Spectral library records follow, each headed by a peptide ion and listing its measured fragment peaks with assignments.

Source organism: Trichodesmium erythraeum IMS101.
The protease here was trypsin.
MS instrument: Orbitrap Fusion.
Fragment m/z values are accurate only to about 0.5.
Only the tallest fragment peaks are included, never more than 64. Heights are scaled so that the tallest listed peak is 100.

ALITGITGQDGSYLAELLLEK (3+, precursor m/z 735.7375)
mz=136.09; rel_int=51; id=Y immonium
mz=147.07; rel_int=10; id=y1
mz=157.15; rel_int=28; id=a2
mz=185.17; rel_int=27; id=b2
mz=199.19; rel_int=9
mz=201.18; rel_int=8
mz=215.15; rel_int=14
mz=227.14; rel_int=12
mz=243.15; rel_int=8
mz=249.17; rel_int=7
mz=258.19; rel_int=14; id=y2-H2O
mz=272.16; rel_int=12
mz=276.22; rel_int=16; id=y2
mz=287.14; rel_int=8
mz=298.25; rel_int=10; id=b3
mz=314.14; rel_int=20
mz=325.17; rel_int=8
mz=340.25; rel_int=9
mz=343.17; rel_int=15
mz=355.14; rel_int=10
mz=356.17; rel_int=13
mz=357.18; rel_int=8
mz=385.21; rel_int=8
mz=389.24; rel_int=31; id=y3
mz=399.27; rel_int=21; id=b4
mz=402.22; rel_int=11
mz=427.26; rel_int=27
mz=428.27; rel_int=15
mz=438.25; rel_int=9; id=b5-H2O
mz=445.24; rel_int=8
mz=456.33; rel_int=24; id=b5
mz=457.26; rel_int=8; id=b5 isotope
mz=502.29; rel_int=27; id=y4
mz=503.37; rel_int=8; id=y4 isotope
mz=512.26; rel_int=16
mz=539.28; rel_int=7
mz=540.35; rel_int=17
mz=541.32; rel_int=13
mz=543.30; rel_int=10
mz=546.22; rel_int=7; id=y9 2+
mz=557.32; rel_int=10
mz=569.37; rel_int=16; id=b6
mz=570.39; rel_int=7; id=b6 isotope
mz=615.39; rel_int=31; id=y5
mz=616.39; rel_int=10; id=y5 isotope
mz=670.41; rel_int=8; id=b7
mz=703.42; rel_int=7
mz=726.42; rel_int=9; id=y6-H2O
mz=744.42; rel_int=41; id=y6
mz=745.40; rel_int=15; id=y6 isotope
mz=772.40; rel_int=8
mz=787.29; rel_int=12
mz=815.47; rel_int=100; id=y7
mz=816.45; rel_int=38; id=y7 isotope
mz=817.39; rel_int=7
mz=925.49; rel_int=10
mz=928.57; rel_int=39; id=y8
mz=929.52; rel_int=23; id=y8 isotope
mz=1091.59; rel_int=21; id=y9
mz=1092.59; rel_int=12; id=y9 isotope
mz=1096.56; rel_int=14; id=b12-H2O
mz=1178.64; rel_int=7; id=y10
mz=1235.63; rel_int=13; id=y11
mz=1350.69; rel_int=12; id=y12
Match probability: 0.99

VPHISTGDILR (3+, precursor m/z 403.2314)
mz=131.09; rel_int=9
mz=156.13; rel_int=8
mz=158.17; rel_int=13
mz=166.14; rel_int=16
mz=173.10; rel_int=25
mz=175.13; rel_int=59; id=y1
mz=176.17; rel_int=8
mz=201.12; rel_int=22; id=y3 2+
mz=207.21; rel_int=12
mz=208.14; rel_int=7
mz=223.15; rel_int=30
mz=235.12; rel_int=100
mz=236.15; rel_int=17
mz=251.18; rel_int=15
mz=271.19; rel_int=25; id=y2-NH3
mz=272.21; rel_int=6
mz=274.14; rel_int=8
mz=286.16; rel_int=6
mz=288.26; rel_int=62; id=y2
mz=289.21; rel_int=10
mz=290.18; rel_int=7
mz=302.15; rel_int=6
mz=316.16; rel_int=9; id=b3-H2O
mz=334.17; rel_int=22; id=b3
mz=335.15; rel_int=7
mz=338.18; rel_int=6
mz=345.20; rel_int=10
mz=348.25; rel_int=18
mz=349.23; rel_int=6
mz=366.24; rel_int=7
mz=384.22; rel_int=7; id=y3-NH3
mz=417.23; rel_int=8
mz=435.27; rel_int=7
mz=447.26; rel_int=8; id=b4
mz=492.27; rel_int=17
mz=493.29; rel_int=11
mz=500.28; rel_int=6
mz=516.30; rel_int=28; id=y4
mz=517.35; rel_int=11
mz=541.30; rel_int=11
mz=542.32; rel_int=6
mz=564.33; rel_int=49
mz=565.34; rel_int=34
mz=573.29; rel_int=40; id=y5
mz=574.33; rel_int=14; id=y5 isotope
mz=575.28; rel_int=6
mz=605.33; rel_int=24
mz=606.41; rel_int=12
mz=611.32; rel_int=8
mz=674.39; rel_int=14; id=y6
mz=675.36; rel_int=18
mz=676.38; rel_int=11
mz=692.37; rel_int=16; id=b7
mz=693.37; rel_int=8; id=b7 isotope
mz=708.32; rel_int=6
mz=725.36; rel_int=9
mz=726.39; rel_int=6
mz=761.38; rel_int=47; id=y7
mz=762.36; rel_int=32
mz=763.42; rel_int=6
mz=856.51; rel_int=6; id=y8-H2O
mz=857.43; rel_int=6
mz=874.44; rel_int=41; id=y8
mz=875.45; rel_int=33
Match probability: 0.99

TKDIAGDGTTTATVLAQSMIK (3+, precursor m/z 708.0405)
mz=129.21; rel_int=27
mz=147.07; rel_int=13; id=y1
mz=173.13; rel_int=20; id=b3 2+
mz=185.19; rel_int=13
mz=200.16; rel_int=42
mz=201.15; rel_int=17
mz=219.12; rel_int=12
mz=228.19; rel_int=24
mz=229.14; rel_int=10
mz=230.11; rel_int=16; id=b2
mz=260.19; rel_int=14; id=y2
mz=287.13; rel_int=11
mz=327.22; rel_int=27; id=b3-H2O
mz=345.26; rel_int=20; id=b3
mz=357.21; rel_int=10
mz=385.20; rel_int=12
mz=400.17; rel_int=10
mz=441.22; rel_int=10; id=b4-NH3
mz=456.27; rel_int=11
mz=458.32; rel_int=13; id=b4
mz=478.26; rel_int=31; id=y4
mz=479.30; rel_int=14
mz=513.22; rel_int=15
mz=514.25; rel_int=10
mz=529.29; rel_int=15; id=b5
mz=531.24; rel_int=10; id=b11 2+ or y10 2+
mz=586.30; rel_int=9; id=b6
mz=589.35; rel_int=15
mz=590.28; rel_int=11
mz=600.28; rel_int=11
mz=606.28; rel_int=21; id=y5
mz=607.28; rel_int=12
mz=608.28; rel_int=13; id=b13-H2O 2+
mz=644.32; rel_int=12
mz=677.38; rel_int=78; id=y6
mz=678.36; rel_int=37; id=y6 isotope
mz=679.37; rel_int=10
mz=701.39; rel_int=18; id=b7
mz=758.35; rel_int=14; id=b8
mz=790.45; rel_int=100; id=y7
mz=791.42; rel_int=69
mz=792.42; rel_int=22
mz=820.34; rel_int=12
mz=841.43; rel_int=9; id=b9-H2O
mz=859.41; rel_int=13; id=b9
mz=860.37; rel_int=10
mz=877.35; rel_int=85
mz=878.42; rel_int=17
mz=889.49; rel_int=25; id=y8
mz=890.54; rel_int=21
mz=960.43; rel_int=10; id=b10
mz=976.43; rel_int=19
mz=990.56; rel_int=27; id=y9
mz=991.51; rel_int=24
mz=1043.49; rel_int=11
mz=1044.52; rel_int=11
mz=1061.50; rel_int=17; id=b11 or y10
mz=1062.53; rel_int=18
mz=1090.49; rel_int=94
mz=1091.44; rel_int=35
mz=1189.53; rel_int=43
mz=1190.54; rel_int=23
mz=1215.48; rel_int=15
mz=1216.47; rel_int=14
Match probability: 0.99